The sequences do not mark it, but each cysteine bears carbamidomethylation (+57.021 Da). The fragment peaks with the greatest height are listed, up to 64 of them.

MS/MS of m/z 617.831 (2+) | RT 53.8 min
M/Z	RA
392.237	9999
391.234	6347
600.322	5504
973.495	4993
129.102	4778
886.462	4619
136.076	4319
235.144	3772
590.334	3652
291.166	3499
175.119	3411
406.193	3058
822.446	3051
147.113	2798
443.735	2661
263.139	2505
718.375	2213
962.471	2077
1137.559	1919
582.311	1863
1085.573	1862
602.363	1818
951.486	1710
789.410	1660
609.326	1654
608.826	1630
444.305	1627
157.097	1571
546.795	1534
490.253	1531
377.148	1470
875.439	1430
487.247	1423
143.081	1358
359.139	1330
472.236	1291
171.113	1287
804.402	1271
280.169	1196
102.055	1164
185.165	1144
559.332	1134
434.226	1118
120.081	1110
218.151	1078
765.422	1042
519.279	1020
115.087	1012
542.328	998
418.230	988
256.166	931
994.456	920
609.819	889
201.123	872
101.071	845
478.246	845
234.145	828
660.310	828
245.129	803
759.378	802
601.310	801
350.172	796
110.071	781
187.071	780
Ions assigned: 175.119 -> y(1)+ +R | 444.305 -> y(3)+ +RI | 559.332 -> y(4)+ +D | 490.253 -> y(8)++ | 546.795 -> y(9)++ +L | 582.311 -> y(10)++ +A | 143.081 -> b(2)+ +AA | 256.166 -> b(3)+ +L | 804.402 -> y(6)-NH3+ | 875.439 -> y(7)-NH3+ | 962.471 -> y(8)-NH3+ | 115.087 -> a(2)+ | 608.826 -> p-H2O++ | 120.081 -> immonium F | 609.326 -> p-H2O++ iso1
Best match: AALSAFDDRIR
Certainty: high
Chemical formula: C53H87N17O17
Bond coverage: 6 of 10
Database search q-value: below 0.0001
Neutral mass: 1233.647 Da
Further peaks fit a co-eluting peptide: VYSPATELAER, charge 2, m/z 618.32; its peaks: 263.139 -> b(2)+ | 350.172 -> b(3)+ | 718.375 -> y(6)+ | 789.410 -> y(7)+ | 886.462 -> y(8)+ | 973.495 -> y(9)+

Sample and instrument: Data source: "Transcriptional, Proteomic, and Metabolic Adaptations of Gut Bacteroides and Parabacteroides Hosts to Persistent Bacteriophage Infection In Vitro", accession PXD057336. Peptides were generated by digestion with trypsin. Setup: Orbitrap Exploris 480, HCD.